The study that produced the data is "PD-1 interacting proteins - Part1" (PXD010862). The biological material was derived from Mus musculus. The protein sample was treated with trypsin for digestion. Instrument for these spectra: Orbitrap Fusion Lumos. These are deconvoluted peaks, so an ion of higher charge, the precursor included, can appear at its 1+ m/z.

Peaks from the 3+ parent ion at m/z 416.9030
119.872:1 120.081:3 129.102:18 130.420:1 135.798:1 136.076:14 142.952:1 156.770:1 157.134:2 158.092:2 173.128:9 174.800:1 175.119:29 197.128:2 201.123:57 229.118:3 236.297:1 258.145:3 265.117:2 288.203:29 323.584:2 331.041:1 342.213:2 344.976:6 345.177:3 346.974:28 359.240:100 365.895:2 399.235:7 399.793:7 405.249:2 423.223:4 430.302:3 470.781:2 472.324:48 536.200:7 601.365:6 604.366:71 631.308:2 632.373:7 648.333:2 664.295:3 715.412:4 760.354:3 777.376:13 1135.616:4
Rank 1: LKYENELALR (prob. 0.99)
Modifications: none; Molecular formula: C56H93N15O17; Calculated mass: 1247.6874 Da; Precursor mass error: -0.2 ppm
Fragment matches: 175.12 -> y(1), 288.20 -> y(2), 359.24 -> y(3), 472.32 -> y(4), 601.37 -> y(5), 715.41 -> y(6), 1135.62 -> y(9), 405.25 -> b(3), 648.33 -> b(5), 777.38 -> b(6), 158.09 -> y(1)-NH3, 342.21 -> y(3)-NH3, 631.31 -> b(5)-NH3, 760.35 -> b(6)-NH3, 536.20 -> internal-YENE, 136.08 -> Y immonium